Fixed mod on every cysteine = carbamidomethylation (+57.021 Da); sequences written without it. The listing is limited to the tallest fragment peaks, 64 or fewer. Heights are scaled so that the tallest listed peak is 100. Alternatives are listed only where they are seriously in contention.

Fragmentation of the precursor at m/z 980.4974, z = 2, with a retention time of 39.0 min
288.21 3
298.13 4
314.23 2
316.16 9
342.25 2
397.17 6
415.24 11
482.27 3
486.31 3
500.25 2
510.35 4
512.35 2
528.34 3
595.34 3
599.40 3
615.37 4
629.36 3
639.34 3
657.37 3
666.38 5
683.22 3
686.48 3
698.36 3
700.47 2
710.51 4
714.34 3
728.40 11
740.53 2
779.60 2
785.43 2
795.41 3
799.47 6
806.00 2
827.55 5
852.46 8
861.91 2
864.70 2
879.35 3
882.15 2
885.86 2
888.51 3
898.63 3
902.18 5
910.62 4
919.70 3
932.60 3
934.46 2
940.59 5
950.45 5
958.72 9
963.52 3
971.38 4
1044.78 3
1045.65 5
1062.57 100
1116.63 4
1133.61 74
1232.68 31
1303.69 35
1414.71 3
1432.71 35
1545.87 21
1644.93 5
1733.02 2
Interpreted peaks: 595.34 y(4), 666.38 y(5), 795.41 y(6), 852.46 y(7), 1062.57 y(9), 1133.61 y(10), 1232.68 y(11), 1303.69 y(12), 1432.71 y(13), 1545.87 y(14), 1644.93 y(15), 316.16 b(2), 415.24 b(3), 528.34 b(4), 657.37 b(5), 728.40 b(6), 827.55 b(7), 898.63 b(8), 1116.63 y(10)-NH3, 1414.71 y(13)-H2O, 298.13 b(2)-H2O, 397.17 b(3)-H2O, 510.35 b(4)-H2O, 639.34 b(5)-H2O, 710.51 b(6)-H2O, 288.21 a(2), 500.25 a(4), 629.36 a(5), 700.47 a(6), 799.47 a(7)
Potential peptides:
  EWVIEAVAPLGEAYQER: confident, 99%
Modifications: none
Elemental formula: C89H134N22O28
Share of listed intensity explained: 79%
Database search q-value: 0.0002
Neutral mass: 1958.980 Da

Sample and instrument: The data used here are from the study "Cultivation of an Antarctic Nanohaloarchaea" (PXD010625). Sample details: run type: fraction series; organism: Candidatus Nanohaloarchaeum antarcticus with Halorubrum lacusprofundi (enrichment co-culture); material: cells (whole cell protein extract); extract: SDS-PAGE gel slice, in-gel trypsin digest; fraction: gel slice 52-95 kDa. For digestion, trypsin was used. Instrument | Orbitrap Fusion Lumos. MS2 resolution: low (0.5 m/z tolerance).